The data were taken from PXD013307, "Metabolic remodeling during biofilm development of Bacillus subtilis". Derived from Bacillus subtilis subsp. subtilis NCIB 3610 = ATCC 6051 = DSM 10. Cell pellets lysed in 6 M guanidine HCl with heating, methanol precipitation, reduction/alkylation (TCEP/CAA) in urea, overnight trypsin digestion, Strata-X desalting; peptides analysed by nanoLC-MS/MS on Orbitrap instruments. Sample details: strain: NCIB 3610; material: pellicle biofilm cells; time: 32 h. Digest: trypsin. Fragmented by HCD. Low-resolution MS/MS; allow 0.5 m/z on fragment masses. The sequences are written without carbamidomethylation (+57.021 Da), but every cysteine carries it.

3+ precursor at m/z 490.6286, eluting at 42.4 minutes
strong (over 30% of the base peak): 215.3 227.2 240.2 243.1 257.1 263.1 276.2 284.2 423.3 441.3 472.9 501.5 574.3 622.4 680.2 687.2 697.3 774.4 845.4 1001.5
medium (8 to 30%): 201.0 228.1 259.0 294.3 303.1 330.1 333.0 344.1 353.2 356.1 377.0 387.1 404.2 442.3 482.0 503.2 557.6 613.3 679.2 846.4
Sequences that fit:
1) LLEIGVASLAAEKR (almost certain)
Modifications: none
Monoisotopic mass: 1468.8613 Da
Error: +1.8 ppm
Share of listed intensity explained: 45%
Bonds covered: 11 of 13
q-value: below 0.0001
From protein: HTH-type transcriptional regulator LutR (lutR, O07007)
Position in protein: 85-98
Protein's organism: Bacillus subtilis
Assigned peaks:
ion	m/z
b2	227.2
y7+++	259.0
y2	303.1
y6++	344.1
b3	356.1
y8++	423.3
y9++	472.9
y10++	501.5
y4	503.2
y11++	557.6
y5	574.3
y12-H2O++	613.3
y12++	622.4
y13++	679.2
y6	687.2
y7	774.4
y8	845.4
y8 isotope	846.4
y10	1001.5